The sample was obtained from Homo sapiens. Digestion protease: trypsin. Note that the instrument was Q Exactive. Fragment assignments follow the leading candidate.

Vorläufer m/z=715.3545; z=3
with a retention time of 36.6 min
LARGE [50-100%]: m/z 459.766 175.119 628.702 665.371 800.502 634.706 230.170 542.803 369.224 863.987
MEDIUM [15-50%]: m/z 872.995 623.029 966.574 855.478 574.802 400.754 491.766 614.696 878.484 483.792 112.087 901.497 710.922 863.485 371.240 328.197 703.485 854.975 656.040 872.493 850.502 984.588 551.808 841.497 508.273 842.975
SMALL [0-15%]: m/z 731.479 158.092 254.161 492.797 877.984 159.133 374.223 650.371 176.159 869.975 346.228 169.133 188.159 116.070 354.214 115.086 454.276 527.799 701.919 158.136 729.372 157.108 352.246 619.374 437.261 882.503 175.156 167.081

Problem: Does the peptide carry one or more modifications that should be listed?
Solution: Yes, it bears a TMT 6/10/11-plex tag on the N-terminus, a TMT 6/10/11-plex tag on K3, phosphorylation on S4, phosphorylation on S6 and oxidation on M11.

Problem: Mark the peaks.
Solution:
  175.119 y1 +R
  371.240 y3 +PV
  729.372 y6 +PNM[+15.9949]
  491.766 y8 2+ +PR
  374.223 b2 +[+229.1629]-GS
  731.479 b3 +K[+229.1629]
  157.108 y1-H2O
  158.092 y1-NH3
  354.214 y3-NH3
  454.276 y4-CH4SO
  665.371 y6-CH4SO
  459.766 y8-CH4SO 2+
  574.802 y10-H3PO4 2+
  800.502 b4-H3PO4
  400.754 b4-H3PO4 2+
  346.228 a2
  703.485 a3
  112.087 immonium R-NH3
  230.170 intact tag

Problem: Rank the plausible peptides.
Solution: {"[+229.1629]-GSK[+229.1629]S[+79.9663]PS[+79.9663]PRPNM[+15.9949]PVR": "confident"}

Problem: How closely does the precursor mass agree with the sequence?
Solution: That is an error of 0.0 ppm, since the calculated m/z is 715.3545.

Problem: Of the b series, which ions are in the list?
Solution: b2 and b3.